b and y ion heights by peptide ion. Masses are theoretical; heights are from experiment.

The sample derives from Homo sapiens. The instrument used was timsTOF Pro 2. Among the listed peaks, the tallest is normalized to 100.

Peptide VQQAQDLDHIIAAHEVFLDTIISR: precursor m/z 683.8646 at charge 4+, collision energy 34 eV
228.134 100 b2
375.235 65 y3
589.367 65 y5
704.394 84 y6
736.399 100 y13(2+)
817.478 9 y7
849.483 56 y15(2+)
918.012 44 y16(2+)
964.546 38 y8
1063.615 31 y9
1089.581 36 y19(2+)
1189.129 40 y21(2+)
1192.657 30 y10
1584.874 42 y14

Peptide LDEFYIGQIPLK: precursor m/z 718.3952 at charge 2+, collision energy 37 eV
229.118 76 b2
357.250 100 y3
358.161 51 b3
470.334 57 y4
505.229 54 b4
598.392 32 y5
655.414 57 y6
668.293 70 b5
768.498 97 y7
931.561 82 y8
1078.630 60 y9
1207.672 54 y10
1322.699 20 y11

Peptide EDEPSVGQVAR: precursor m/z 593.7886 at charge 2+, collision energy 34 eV
245.077 21 b2
246.156 32 y2
471.172 29 b4
473.283 21 y4
530.305 35 y5
629.373 39 y6
716.405 30 y7
813.458 100 y8
941.421 10 b9
942.500 12 y9
1012.458 8 b10

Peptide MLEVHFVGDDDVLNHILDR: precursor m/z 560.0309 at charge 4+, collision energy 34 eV
245.132 100 b2
384.212 62 y6(2+)
403.230 23 y3
440.754 98 y7(2+)
516.314 55 y4
653.373 44 y5
767.416 29 y6
880.500 49 y7
1381.671 9 y12